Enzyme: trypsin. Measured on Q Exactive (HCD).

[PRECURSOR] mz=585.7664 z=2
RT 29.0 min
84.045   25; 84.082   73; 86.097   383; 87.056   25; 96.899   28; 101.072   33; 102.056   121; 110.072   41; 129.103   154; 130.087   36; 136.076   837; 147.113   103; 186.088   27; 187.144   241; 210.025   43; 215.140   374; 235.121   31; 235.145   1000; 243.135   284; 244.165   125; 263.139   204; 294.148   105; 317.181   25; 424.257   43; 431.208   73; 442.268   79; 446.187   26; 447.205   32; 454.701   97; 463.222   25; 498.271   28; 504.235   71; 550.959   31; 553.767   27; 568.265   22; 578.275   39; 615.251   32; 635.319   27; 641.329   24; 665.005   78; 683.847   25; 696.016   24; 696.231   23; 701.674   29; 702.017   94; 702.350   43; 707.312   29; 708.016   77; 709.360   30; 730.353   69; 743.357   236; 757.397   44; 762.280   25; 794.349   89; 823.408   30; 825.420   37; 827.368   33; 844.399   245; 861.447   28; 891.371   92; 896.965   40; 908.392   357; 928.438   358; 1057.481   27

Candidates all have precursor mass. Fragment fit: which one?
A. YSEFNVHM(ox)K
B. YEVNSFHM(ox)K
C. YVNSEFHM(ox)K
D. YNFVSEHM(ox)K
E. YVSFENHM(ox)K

C - YVNSEFHM(ox)K. Matching b and y ions: 4 for A, 5 for B, 10 for C, 5 for D and 7 for E.

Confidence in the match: 99%
Peak annotations: 147.113 is y1 +K, 294.148 is y2 +M(ox), 431.208 is y3 +H, 578.275 is y4 +F, 707.312 is y5 +E, 794.349 is y6 +S, 908.392 is y7 +N, 454.701 is y7^2, 504.235 is y8^2 +V, 263.139 is b2 +YV, 129.103 is y1-H2O, 130.087 is y1-NH3, 730.353 is y6-CH4SO, 844.399 is y7-CH4SO, 891.371 is y7-NH3, 446.187 is y7-NH3^2, 235.145 is a2, 553.767 is precursor-CH4SO^2, 84.045 is immonium E-H2O, 84.082 is immonium K-NH3, 87.056 is immonium N, 102.056 is immonium E, 110.072 is immonium H, 136.076 is immonium Y